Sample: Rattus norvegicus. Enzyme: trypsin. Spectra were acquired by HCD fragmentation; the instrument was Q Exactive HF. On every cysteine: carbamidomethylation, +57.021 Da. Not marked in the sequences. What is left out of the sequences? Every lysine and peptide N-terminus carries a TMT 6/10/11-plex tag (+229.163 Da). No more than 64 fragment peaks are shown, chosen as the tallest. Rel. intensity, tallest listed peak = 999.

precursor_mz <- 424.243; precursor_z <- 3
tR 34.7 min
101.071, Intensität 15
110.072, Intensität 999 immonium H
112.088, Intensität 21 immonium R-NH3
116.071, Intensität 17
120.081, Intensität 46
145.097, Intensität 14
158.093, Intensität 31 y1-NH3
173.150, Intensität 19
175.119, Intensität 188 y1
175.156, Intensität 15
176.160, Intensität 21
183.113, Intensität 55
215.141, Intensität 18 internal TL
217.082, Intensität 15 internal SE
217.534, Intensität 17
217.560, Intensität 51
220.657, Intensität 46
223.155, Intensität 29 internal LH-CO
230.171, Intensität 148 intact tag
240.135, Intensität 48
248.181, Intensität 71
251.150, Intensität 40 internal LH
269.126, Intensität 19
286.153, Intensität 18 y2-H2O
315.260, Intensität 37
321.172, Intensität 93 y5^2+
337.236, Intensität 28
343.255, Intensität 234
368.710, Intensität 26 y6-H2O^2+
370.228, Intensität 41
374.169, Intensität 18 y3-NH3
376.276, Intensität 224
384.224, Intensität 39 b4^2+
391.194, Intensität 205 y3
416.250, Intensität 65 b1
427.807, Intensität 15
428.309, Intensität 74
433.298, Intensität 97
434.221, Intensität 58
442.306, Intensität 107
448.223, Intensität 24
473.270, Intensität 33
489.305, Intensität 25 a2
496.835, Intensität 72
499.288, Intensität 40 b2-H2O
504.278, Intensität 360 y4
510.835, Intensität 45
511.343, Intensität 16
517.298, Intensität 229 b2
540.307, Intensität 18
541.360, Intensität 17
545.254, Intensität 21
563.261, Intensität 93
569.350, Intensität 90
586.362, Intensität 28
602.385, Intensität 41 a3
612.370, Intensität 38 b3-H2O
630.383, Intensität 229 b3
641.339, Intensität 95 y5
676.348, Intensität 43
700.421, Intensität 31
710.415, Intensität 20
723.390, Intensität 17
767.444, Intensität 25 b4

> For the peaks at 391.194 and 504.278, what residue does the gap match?
The observed gap, 113.084, agrees with the residue mass of leucine or isoleucine (L/I), 113.084.

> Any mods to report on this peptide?
No, nothing to report.

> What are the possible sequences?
{"WTLHLSER": 0.99}